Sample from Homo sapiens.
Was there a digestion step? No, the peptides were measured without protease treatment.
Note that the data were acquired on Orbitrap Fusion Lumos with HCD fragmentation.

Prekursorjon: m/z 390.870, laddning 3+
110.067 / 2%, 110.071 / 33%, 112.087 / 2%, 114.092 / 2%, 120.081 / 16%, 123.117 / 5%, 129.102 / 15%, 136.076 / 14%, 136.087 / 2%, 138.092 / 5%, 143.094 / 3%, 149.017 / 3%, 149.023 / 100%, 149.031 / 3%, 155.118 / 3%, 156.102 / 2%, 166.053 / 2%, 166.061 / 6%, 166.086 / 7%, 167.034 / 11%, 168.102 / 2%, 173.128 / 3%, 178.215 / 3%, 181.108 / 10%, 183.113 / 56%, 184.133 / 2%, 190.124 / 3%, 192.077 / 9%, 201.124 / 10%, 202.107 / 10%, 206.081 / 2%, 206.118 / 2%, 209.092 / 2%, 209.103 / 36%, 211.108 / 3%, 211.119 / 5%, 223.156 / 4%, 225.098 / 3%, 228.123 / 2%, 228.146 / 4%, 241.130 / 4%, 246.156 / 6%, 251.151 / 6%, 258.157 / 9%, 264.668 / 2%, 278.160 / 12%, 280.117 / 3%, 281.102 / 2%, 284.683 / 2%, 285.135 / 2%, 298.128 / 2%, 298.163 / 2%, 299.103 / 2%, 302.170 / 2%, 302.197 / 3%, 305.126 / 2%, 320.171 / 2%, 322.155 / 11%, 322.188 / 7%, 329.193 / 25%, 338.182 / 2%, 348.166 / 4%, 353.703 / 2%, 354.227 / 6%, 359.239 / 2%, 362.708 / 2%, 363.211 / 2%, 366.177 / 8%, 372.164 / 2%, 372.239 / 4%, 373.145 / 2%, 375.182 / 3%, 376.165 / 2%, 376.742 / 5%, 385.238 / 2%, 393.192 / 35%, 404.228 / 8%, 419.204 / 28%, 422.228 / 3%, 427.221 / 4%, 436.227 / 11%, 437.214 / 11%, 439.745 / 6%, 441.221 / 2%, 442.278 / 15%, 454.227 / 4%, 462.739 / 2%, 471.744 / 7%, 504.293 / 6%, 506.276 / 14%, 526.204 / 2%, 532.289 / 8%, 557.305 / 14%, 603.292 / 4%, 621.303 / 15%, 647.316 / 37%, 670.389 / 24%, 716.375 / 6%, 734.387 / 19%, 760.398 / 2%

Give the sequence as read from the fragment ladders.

The precursor m/z of 390.870 at charge 3+ translates to a neutral mass of 1169.588 Da.

y ladder, read from the C-terminal end, beginning with water plus a proton (19.018):
y1 166.053: +147.035 = M(+15.99)
y2 322.155: +156.102 = R
y3 393.192: +71.037 = A
y4 506.276: +113.084 = L/I
y5 621.303: +115.027 = D
y6 734.387: +113.084 = L/I
The whole peptide (MH+) lies 436.21 above the last y ion, matching a gap of unknown composition

Partial sequence: [436.21 Da]LDLARM(ox). Mass does not tell L from I, so L stands for either.

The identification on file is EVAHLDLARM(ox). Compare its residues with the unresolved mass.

436.21 Da is EVAH, whose residues add up to 436.207.
Peptide mass: 1169.586 Da (calculated).

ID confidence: 99%
What each peak is:
mz,ion
166.053,y1
322.155,y2
393.192,y3
506.276,y4
621.303,y5
734.387,y6
436.227,y7 2+
471.744,y8 2+
437.214,b4
258.157,y2-CH4SO
305.126,y2-NH3
329.193,y3-CH4SO
375.182,y3-H2O
376.165,y3-NH3
442.278,y4-CH4SO
557.305,y5-CH4SO
603.292,y5-H2O
670.389,y6-CH4SO
716.375,y6-H2O
404.228,y7-CH4SO 2+
427.221,y7-H2O 2+
439.745,y8-CH4SO 2+
462.739,y8-H2O 2+
211.108,b2-H2O
419.204,b4-H2O
532.289,b5-H2O
647.316,b6-H2O
760.398,b7-H2O
201.124,a2
322.188,AHL internal
366.177,HLD internal
110.071,immonium H
112.087,immonium R-NH3